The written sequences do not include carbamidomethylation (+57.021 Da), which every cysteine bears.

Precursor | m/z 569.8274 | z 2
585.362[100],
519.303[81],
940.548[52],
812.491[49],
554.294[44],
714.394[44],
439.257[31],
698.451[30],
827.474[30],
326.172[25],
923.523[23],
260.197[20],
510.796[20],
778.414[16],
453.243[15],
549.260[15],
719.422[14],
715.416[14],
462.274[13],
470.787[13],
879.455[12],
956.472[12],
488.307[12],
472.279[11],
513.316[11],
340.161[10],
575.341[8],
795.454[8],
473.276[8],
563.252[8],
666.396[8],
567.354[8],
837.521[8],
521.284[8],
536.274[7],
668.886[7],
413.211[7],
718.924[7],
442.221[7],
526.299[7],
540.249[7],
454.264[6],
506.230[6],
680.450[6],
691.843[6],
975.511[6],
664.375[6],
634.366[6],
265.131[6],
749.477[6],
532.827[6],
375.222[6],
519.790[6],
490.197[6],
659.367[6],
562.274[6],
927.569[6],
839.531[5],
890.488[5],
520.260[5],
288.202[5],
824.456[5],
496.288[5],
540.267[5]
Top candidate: TPQNLPLDIK - confident, 99%
PTMs: none; Elemental formula: C51H87N13O16; Calculated monoisotopic mass: 1137.6394 Da; Explained intensity: 58%; Protein match: Aspartate carbamoyltransferase (XAT740_LOCUS43790, A0A815XVG0); Location: 980-989; Residues the ladder does not order: I9-K10
Explained peaks:
260.197 → y_2
375.222 → y_3
488.307 → y_4
585.362 → y_5
698.451 → y_6
812.491 → y_7
940.548 → y_8
519.303 → y_9++
554.294 → b_5
879.455 → b_8
567.354 → y_5-H2O
795.454 → y_7-NH3
923.523 → y_8-NH3
510.796 → y_9-NH3++
975.511 → b_9-NH3
526.299 → a_5
326.172 → int. PLD
340.161 → int. PQN
439.257 → int. LPLD
453.243 → int. PQNL

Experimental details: The sample is from Adineta vaga. Sample conditions: material: whole animal soluble protein extract. Proteins were proteolysed with trypsin. The instrument in this experiment was timsTOF Pro.